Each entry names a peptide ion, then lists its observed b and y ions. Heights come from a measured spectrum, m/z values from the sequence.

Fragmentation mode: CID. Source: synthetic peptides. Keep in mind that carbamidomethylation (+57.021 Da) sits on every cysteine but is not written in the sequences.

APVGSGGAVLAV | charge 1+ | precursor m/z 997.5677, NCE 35
880.489 (100) <b11+>
809.452 (97) <b10+>
696.367 (61) <b9+>
597.299 (17) <b8+>
730.409 (8) <y9+>
926.531 (6) <y11+>
469.241 (5) <b6+>
526.262 (4) <b7+>
829.478 (3) <y10+>
401.276 (2) <y4+>
412.219 (2) <b5+>
472.313 (2) <y5+>
673.388 (1) <y8+>

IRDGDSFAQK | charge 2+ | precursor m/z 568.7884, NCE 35
557.268 (100) <b5+>
990.464 (73) <b9+>
862.405 (69) <b8+>
580.309 (65) <y5+>
791.368 (37) <b7+>
867.384 (18) <y8+>
752.357 (15) <y7+>
385.219 (13) <b3+>
346.208 (10) <y3+>
270.192 (9) <b2+>
275.171 (9) <y2+>
495.736 (9) <b9++>
431.706 (8) <b8++>
644.300 (8) <b6+>
493.277 (7) <y4+>
512.246 (7) <y9++>
396.188 (3) <b7++>
434.196 (3) <y8++>
442.241 (3) <b4+>
322.654 (2) <b6++>
695.336 (1) <y6+>

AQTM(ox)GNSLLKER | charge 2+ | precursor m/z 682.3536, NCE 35
582.806 (100) <y10++>
916.521 (40) <y8+>
432.257 (28) <y3+>
1164.604 (27) <y10+>
545.341 (20) <y4+>
532.282 (19) <y9++>
745.457 (17) <y6+>
1063.556 (15) <y9+>
304.162 (14) <y2+>
658.425 (12) <y5+>
1189.588 (12) <b11+>
646.835 (11) <y11++>
859.500 (10) <y7+>
619.250 (7) <b6+>
301.151 (5) <b3+>
932.451 (5) <b9+>
430.253 (4) <y7++>
200.103 (3) <b2+>
819.367 (3) <b8+>
1060.546 (3) <b10+>
448.186 (2) <b4+>
458.764 (2) <y8++>
595.298 (2) <b11++>
706.282 (2) <b7+>
505.208 (1) <b5+>
530.776 (1) <b10++>

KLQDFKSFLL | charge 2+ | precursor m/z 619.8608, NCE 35
554.313 (100) <b9++>
485.272 (80) <b4+>
754.450 (65) <y6+>
632.340 (56) <b5+>
760.435 (50) <b6+>
1110.619 (44) <y9+>
997.535 (35) <y8+>
869.477 (30) <y7+>
994.536 (25) <b8+>
370.245 (21) <b3+>
245.186 (18) <y2+>
607.381 (17) <y5+>
242.186 (15) <b2+>
555.813 (12) <y9++>
497.771 (11) <b8++>
847.467 (10) <b7+>
479.286 (5) <y4+>
499.271 (4) <y8++>
1107.620 (4) <b9+>
380.721 (3) <b6++>
392.254 (3) <y3+>
424.237 (3) <b7++>

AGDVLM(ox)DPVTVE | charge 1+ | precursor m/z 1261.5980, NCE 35
1114.545 (100) <b11+>
914.429 (36) <b9+>
1015.477 (23) <b10+>
718.308 (18) <b7+>
544.298 (8) <y5+>
659.325 (5) <y6+>
603.281 (4) <b6+>
919.444 (4) <y8+>
806.360 (2) <y7+>
1018.513 (2) <y9+>
456.245 (1) <b5+>

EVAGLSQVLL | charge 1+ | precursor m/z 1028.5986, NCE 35
897.504 (100) <b9+>
784.420 (91) <b8+>
685.352 (23) <b7+>
800.488 (11) <y8+>
470.261 (6) <b5+>
557.293 (4) <b6+>
729.451 (2) <y7+>
344.254 (1) <y3+>
357.177 (1) <b4+>

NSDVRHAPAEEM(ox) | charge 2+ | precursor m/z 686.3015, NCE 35
592.228 (100) <y5+>
780.375 (95) <b7+>
603.779 (80) <b11++>
528.251 (34) <y9++>
663.265 (24) <y6+>
629.280 (19) <y11++>
539.257 (17) <b10++>
709.338 (14) <b6+>
1077.507 (10) <b10+>
572.279 (9) <b5+>
585.764 (8) <y10++>
948.465 (7) <b9+>
1206.550 (7) <b11+>
800.324 (6) <y7+>
877.427 (5) <b8+>
295.096 (4) <y2+>
439.217 (3) <b8++>
474.736 (3) <b9++>
495.176 (3) <y4+>
956.425 (3) <y8+>
424.138 (2) <y3+>
1055.494 (2) <y9+>
317.109 (1) <b3+>
355.172 (1) <b6++>
478.716 (1) <y8++>

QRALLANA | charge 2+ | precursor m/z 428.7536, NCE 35
384.230 (100) <b7++>
653.409 (93) <b6+>
582.372 (73) <b5+>
204.098 (44) <y2+>
275.135 (34) <y3+>
469.288 (34) <b4+>
388.219 (22) <y4+>
327.208 (16) <b6++>
285.167 (9) <b2+>
356.204 (8) <b3+>
572.340 (7) <y6+>
767.452 (3) <b7+>
364.724 (2) <y7++>
501.303 (2) <y5+>
291.690 (1) <b5++>

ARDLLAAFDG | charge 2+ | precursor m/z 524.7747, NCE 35
487.259 (100) <b9++>
711.415 (79) <b7+>
858.483 (52) <b8+>
640.378 (42) <b6+>
429.745 (39) <b8++>
338.135 (31) <y3+>
569.341 (28) <b5+>
409.172 (21) <y4+>
191.066 (17) <y2+>
480.209 (17) <y5+>
356.211 (5) <b7++>
456.257 (5) <b4+>
593.293 (3) <y6+>

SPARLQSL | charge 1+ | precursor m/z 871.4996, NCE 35
740.405 (100) <b7+>
412.230 (92) <b4+>
616.378 (73) <y5+>
687.415 (70) <y6+>
653.373 (55) <b6+>
525.314 (48) <b5+>
784.468 (21) <y7+>
256.129 (7) <b3+>
460.277 (4) <y4+>
347.193 (3) <y3+>

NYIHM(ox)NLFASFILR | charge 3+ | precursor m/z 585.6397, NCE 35
706.425 (100) <y6+>
635.388 (68) <y5+>
853.493 (65) <y7+>
739.403 (62) <y12++>
451.713 (46) <b7++>
525.247 (40) <b8++>
548.355 (33) <y4+>
560.766 (27) <b9++>
401.287 (26) <y3+>
902.419 (25) <b7+>
604.282 (22) <b10++>
734.358 (14) <b12++>
427.250 (12) <y7++>
677.816 (10) <b11++>
682.861 (10) <y11++>
790.900 (10) <b13++>
789.335 (9) <b6+>
288.203 (8) <y2+>
278.114 (6) <b2+>
395.171 (6) <b6++>
353.716 (5) <y6++>
540.814 (5) <y9++>
1049.487 (5) <b8+>
318.197 (4) <y5++>
391.198 (3) <b3+>
483.792 (3) <y8++>
528.257 (3) <b4+>
614.331 (3) <y10++>
675.292 (3) <b5+>
175.119 (2) <y1+>
820.935 (2) <y13++>
1120.524 (2) <b9+>
274.681 (1) <y4++>